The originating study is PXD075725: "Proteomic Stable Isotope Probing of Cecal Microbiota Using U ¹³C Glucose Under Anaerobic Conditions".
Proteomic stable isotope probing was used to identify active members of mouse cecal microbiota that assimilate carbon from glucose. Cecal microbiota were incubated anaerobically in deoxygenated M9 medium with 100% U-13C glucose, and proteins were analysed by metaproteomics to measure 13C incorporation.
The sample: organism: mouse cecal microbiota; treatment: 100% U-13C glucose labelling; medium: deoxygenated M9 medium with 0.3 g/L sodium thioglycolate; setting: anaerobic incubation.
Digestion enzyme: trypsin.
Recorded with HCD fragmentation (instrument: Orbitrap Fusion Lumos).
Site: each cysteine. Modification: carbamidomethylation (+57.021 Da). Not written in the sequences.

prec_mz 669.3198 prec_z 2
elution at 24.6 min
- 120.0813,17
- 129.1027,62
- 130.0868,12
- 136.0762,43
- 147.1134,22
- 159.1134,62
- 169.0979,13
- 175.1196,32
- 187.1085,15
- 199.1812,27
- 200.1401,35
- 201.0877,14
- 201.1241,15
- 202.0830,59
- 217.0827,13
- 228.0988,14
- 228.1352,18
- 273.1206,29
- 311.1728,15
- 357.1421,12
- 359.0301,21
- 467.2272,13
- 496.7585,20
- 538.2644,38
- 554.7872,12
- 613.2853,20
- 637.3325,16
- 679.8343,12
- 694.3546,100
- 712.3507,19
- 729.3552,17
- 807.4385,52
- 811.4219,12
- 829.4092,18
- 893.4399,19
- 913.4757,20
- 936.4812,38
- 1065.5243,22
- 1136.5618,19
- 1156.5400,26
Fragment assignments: 175.1196 [y1], 467.2272 [y3], 538.2644 [y4], 637.3325 [y5], 694.3546 [y6], 807.4385 [y7], 936.4812 [y8], 1065.5243 [y9], 1136.5618 [y10], 202.0830 [b2], 273.1206 [b3], 201.0877 [int. AE], 228.1352 [int. GVA], 136.0762 [Y immonium]
ID: SNAEELGVAYER - 0.99
Mods: none; Formula: C56H88N16O22; Calculated mass: 1336.6259 Da; Bond coverage: 9 of 11; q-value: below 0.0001; Measured neutral mass: 1336.625 Da